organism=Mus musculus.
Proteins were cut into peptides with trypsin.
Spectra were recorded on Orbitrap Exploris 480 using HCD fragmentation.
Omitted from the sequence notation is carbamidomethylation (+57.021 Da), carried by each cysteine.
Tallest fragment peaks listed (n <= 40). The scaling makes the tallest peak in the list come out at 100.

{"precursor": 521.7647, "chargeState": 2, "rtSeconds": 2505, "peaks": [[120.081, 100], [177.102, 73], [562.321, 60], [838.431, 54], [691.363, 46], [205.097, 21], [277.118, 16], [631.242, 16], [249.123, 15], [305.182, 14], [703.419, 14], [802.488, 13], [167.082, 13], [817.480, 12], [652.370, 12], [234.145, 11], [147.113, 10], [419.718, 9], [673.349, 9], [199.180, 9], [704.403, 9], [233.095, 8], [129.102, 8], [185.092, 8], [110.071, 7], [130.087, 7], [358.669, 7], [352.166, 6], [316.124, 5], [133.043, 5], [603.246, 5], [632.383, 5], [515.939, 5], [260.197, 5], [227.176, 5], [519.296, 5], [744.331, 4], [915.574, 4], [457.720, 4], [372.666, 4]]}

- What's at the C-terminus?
  Lysine, symbol K.

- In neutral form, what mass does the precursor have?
  1041.515 Da, i.e. (m/z − 1.00728) × 2.

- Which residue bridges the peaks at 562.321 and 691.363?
  Delta = 129.042; match: glutamate (E) (residue mass 129.043).

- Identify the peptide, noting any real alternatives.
  GFFEGSIASK
How sure: secure, 99%
Other candidates: n/a

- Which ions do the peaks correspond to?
  y1	147.113
y2	234.145
y3	305.182
y6	562.321
y7	691.363
y8	838.431
y8++	419.718
b2	205.097
b3	352.166
y1-H2O	129.102
y1-NH3	130.087
y7-H2O	673.349
a2	177.102
int. FE-CO	249.123
int. FE	277.118
imm(F)	120.081
Likely also present: EMGGHHIVALCVLK (3+), giving y2 260.197, y4 519.296, y5 632.383, y6 703.419, y7 802.488, y8 915.574